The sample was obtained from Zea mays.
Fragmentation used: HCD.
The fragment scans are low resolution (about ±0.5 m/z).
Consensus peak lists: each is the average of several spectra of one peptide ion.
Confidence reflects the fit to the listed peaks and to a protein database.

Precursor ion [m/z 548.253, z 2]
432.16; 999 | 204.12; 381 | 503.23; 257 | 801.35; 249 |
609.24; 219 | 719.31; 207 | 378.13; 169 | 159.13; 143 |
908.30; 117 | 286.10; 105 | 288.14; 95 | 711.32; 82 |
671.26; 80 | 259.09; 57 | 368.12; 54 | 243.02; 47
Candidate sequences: {"M(ox)VMSGAAPMGK": 0.55, "MVM(ox)SGAAPMGK": 0.45}
Peak labels (top candidate):
y2	204.12
y6(2+)	288.14
b3	378.13
y4	432.16
y5	503.23